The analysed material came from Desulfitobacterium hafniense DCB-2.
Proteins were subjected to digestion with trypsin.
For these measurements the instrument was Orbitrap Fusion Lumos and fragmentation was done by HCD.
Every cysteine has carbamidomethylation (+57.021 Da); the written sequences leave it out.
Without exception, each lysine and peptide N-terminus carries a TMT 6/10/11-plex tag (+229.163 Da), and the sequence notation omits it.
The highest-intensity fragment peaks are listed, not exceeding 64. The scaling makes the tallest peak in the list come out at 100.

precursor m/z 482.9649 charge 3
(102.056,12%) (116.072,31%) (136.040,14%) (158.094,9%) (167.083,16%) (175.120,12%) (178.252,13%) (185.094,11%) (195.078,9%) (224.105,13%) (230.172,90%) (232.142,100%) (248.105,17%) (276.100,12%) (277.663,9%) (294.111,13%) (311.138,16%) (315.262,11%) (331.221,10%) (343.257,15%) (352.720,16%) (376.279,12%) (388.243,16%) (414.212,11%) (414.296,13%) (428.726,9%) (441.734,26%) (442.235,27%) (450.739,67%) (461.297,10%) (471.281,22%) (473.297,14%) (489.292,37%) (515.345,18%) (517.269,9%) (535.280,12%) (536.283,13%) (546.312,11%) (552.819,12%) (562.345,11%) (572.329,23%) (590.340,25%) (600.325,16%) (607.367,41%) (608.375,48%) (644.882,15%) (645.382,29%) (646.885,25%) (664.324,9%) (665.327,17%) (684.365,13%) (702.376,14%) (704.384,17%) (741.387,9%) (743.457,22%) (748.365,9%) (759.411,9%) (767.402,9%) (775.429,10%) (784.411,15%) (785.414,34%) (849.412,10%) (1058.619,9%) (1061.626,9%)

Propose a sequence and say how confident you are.
IATLDKDGR
Confidence in the match: 99%

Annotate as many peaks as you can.
y1-17 158.094
y1 175.120
intact tag 230.172
y2 232.142
a1 315.262
b1 343.257
y4^2+ 352.720
b2 414.296
b3 515.345
y8^2+ 552.819
b7^2+ 608.375
b5 743.457